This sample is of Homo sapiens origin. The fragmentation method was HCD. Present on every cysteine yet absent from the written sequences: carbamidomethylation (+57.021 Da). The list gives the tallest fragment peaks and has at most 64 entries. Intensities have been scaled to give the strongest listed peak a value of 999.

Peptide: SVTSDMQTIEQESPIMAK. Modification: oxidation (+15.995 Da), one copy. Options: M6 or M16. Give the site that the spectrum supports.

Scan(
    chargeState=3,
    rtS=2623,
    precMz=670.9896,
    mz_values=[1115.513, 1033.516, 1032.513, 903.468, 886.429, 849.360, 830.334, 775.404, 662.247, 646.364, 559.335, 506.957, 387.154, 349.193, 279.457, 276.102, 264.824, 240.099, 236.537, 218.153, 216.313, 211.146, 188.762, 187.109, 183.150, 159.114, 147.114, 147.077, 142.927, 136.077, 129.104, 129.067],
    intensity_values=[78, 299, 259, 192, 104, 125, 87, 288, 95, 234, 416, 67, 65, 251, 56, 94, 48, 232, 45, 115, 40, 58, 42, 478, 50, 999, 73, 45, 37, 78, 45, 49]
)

M6 is the site: SVTSDM(ox)QTIEQESPIMAK. M6, not M16, is consistent with y5 at 559.335, y7 at 775.404 and y9 at 1032.513.

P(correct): 99%
Identified fragments:
129.104  y1-H2O
147.114  y1
159.114  a2
183.150  PI-CO internal
187.109  b2
211.146  PI internal
218.153  y2
276.102  M(ox)Q internal
349.193  y3
387.154  EQE internal
559.335  y5
646.364  y6
775.404  y7
903.468  y8
1032.513  y9
1033.516  y9+i